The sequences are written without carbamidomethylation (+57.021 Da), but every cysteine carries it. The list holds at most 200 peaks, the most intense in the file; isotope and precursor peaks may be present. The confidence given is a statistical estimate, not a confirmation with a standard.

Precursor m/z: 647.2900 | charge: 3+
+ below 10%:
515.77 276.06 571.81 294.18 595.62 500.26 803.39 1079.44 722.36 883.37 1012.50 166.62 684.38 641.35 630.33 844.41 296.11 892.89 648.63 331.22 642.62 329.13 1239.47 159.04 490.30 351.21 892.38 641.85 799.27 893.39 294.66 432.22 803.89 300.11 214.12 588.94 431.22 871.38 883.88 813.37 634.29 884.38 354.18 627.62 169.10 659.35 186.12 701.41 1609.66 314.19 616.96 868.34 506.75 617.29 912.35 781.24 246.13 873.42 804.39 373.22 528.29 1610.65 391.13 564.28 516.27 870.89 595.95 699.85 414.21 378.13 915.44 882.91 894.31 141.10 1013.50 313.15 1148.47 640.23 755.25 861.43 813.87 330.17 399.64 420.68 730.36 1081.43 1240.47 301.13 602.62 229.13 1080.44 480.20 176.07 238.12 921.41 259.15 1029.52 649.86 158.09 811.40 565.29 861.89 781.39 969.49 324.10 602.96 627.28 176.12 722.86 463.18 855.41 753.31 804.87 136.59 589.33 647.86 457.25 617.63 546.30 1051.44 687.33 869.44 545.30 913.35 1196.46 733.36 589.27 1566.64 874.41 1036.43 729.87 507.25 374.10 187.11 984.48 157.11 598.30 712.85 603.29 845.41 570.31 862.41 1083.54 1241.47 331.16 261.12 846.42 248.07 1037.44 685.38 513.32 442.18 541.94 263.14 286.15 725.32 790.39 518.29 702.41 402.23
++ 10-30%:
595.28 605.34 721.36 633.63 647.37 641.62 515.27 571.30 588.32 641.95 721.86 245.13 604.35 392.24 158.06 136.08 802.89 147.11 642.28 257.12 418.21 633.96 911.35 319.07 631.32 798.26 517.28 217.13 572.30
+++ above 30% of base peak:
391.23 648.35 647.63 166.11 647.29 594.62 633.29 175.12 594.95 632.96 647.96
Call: [Carbamyl]-DCYCRIPACIAGERR (good, 90%)
Modified residues: carbamylation on the N-terminus
Monoisotopic mass: 1938.8611 Da
Mass error: -6.7 ppm
Share of listed intensity explained: 53%
Cleavages seen: 12 of 14
From protein: Neutrophil defensin 3 (DEFA3, P59666)
Position in protein: 65-79
Measured neutral mass: 1938.848 Da
Order taken from the database: P7-A8, G12-E13
Ion assignments: imm. Y 136.08, internal PA-CO 141.10, y1-H2O 157.11, y1-NH3 158.09, b1 159.04, y2++ 166.11, y2++ isotope 166.62, internal PA 169.10, y1 175.12, y1 isotope 176.12, y4++ 259.15, y5-NH3++ 286.15, y5++ 294.66, internal CY-CO 296.11, y2-NH3 314.19, b2 319.07, internal CY 324.10, internal PAC 329.13, y2 331.22, y6++ 351.21, b5++ 399.64, internal AGER 414.21, y7++ 431.22, internal YCR 480.20, y4-NH3 500.26, y9-NH3++ 506.75, y9-NH3++ isotope 507.25, y9++ 515.27, y9++ isotope 515.77, y9++ 2nd isotope 516.27, y4 517.28, y4 isotope 518.29, y5-H2O 570.31, y5-NH3 571.30, y10++ 571.81, y5-NH3 isotope 572.30, y5 588.32, y5 isotope 589.33, y14+++ 594.62, y14+++ isotope 594.95, y14+++ 2nd isotope 595.28, y14+++ 3rd isotope 595.62, internal CYCR 640.23, prec-NH3+++ 641.62, prec-NH3+++ isotope 641.95, prec-NH3+++ 2nd isotope 642.28, prec-NH3+++ 3rd isotope 642.62, prec+++ 647.29, prec+++ isotope 647.63, prec+++ 2nd isotope 647.96, y11++ 649.86, y6-NH3 684.38, y6-NH3 isotope 685.38, y6 701.41, y6 isotope 702.41, y12-NH3++ 721.36, y12-NH3++ isotope 721.86, y12-NH3++ 2nd isotope 722.36, y12-NH3++ 3rd isotope 722.86, y12++ 729.87, b5-NH3 781.24, b5 798.26, b5 isotope 799.27, y13-NH3++ 802.89, y13-NH3++ isotope 803.39, y13-NH3++ 2nd isotope 803.89, y13-NH3++ 3rd isotope 804.39, y13++ 811.40, y7-NH3 844.41, y7-NH3 isotope 845.41, y7-NH3 2nd isotope 846.42, y7 861.43, y14-NH3++ 882.91, b6 911.35, b6 isotope 912.35, b6 2nd isotope 913.35, y8-NH3 915.44, y9-NH3 1012.50, y9-NH3 isotope 1013.50, y9 1029.52, a8 1051.44, b8 1079.44, b8 isotope 1080.44, b8 2nd isotope 1081.43, b9 1239.47, b9 isotope 1240.47, b9 2nd isotope 1241.47, b13 1609.66, b13 isotope 1610.65

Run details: Organism(s): Homo sapiens. The sample: material: lung tissue; clinical group: lung squamous cell carcinoma tumor; method: label-free LC-MS/MS, Q Exactive, basic reversed-phase fractionation; fraction: bRPLC fraction 04. These are HCD spectra.